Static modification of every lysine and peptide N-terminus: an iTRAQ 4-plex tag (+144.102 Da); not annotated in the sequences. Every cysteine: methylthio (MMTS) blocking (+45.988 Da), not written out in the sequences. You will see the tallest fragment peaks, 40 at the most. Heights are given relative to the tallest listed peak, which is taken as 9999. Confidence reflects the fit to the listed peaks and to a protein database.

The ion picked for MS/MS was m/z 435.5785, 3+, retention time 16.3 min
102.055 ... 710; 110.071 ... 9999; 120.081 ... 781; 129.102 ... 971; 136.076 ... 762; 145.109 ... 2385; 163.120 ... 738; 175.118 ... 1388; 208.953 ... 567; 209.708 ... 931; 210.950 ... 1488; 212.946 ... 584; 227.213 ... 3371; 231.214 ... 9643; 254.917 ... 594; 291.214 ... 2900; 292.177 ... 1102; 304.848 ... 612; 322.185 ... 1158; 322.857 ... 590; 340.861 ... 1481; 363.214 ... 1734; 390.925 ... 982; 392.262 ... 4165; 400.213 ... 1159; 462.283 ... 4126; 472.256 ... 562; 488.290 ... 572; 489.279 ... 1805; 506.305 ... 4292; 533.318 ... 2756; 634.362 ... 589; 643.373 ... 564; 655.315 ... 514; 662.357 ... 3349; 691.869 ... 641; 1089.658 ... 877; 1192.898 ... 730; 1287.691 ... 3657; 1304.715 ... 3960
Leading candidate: FAVAEHNTK - high, 99%
Modified residues: only the fixed ones; Molecular formula: C53[13C]6H93N15[15N]2O16; Calculated monoisotopic mass: 1303.7128 Da; Precursor mass error: +0.7 ppm; Share of listed intensity explained: 60%; Cleavages seen: 8 of 8; Observed mass: 1303.714 Da; Residues the ladder does not order: none
Peak assignments: 102.055: immonium E; 110.071: immonium H; 120.081: immonium F; 145.109: cleaved tag; 291.214: y1+; 292.177: b1+; 322.185: y4++; 363.214: b2+; 392.262: y2+; 400.213: b6++; 462.283: b3+; 488.290: y3-H2O+; 489.279: y3-NH3+; 506.305: y3+; 533.318: b4+; 634.362: a5+; 662.357: b5+; 1304.715: parent+

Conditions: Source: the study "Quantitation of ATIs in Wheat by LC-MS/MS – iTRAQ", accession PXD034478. The study's record names Triticum aestivum and Triticum turgidum subsp. durum. Recorded for this sample: material: wholemeal flour (grain); extract: total extractable protein (50% 1-propanol, Tris-HCl, DTT), tryptic peptides; itraq mix: control cultivar (114, 116) and ATI-silenced line (115, 117). Proteins were proteolysed with trypsin. MS instrument: Q Exactive HF.